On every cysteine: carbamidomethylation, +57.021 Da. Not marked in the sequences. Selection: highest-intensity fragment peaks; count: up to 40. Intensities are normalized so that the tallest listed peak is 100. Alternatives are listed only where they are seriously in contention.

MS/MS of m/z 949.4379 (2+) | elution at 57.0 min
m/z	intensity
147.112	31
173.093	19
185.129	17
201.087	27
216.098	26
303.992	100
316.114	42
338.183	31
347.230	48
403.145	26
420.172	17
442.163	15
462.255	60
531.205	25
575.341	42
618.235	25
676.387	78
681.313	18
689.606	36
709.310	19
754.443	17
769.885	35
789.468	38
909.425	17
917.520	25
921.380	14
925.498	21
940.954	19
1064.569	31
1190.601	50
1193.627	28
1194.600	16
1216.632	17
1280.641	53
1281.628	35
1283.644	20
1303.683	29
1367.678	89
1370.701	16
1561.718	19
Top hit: AEDSQSSEM[+15.9949]QLTIDSLK - secure, 99%
Modified residues: oxidation on M9 | Elemental formula: C76H128N20O34S | Calculated mass: 1896.8623 Da | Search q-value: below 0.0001 | From protein: Family with sequence similarity 169 member A (FAM169A, A0A3Q1LX85) | Protein positions: 308-324 | Residues the ladder does not order: A1-E2, S15-L16
Annotation:
m/z 147.112: y1
m/z 347.230: y3
m/z 462.255: y4
m/z 575.341: y5
m/z 676.387: y6
m/z 789.468: y7
m/z 917.520: y8
m/z 1064.569: y9
m/z 1193.627: y10
m/z 1280.641: y11
m/z 1367.678: y12
m/z 201.087: b2
m/z 316.114: b3
m/z 403.145: b4
m/z 531.205: b5
m/z 618.235: b6
m/z 173.093: a2
m/z 216.098: internal SQ

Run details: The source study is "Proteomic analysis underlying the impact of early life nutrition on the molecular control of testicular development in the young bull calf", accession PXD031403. The biological material was derived from Bos taurus. Recorded for this sample: material: testes parenchyma. Digested with trypsin. Mass spectrometer: Q Exactive. Fragmentation method: HCD.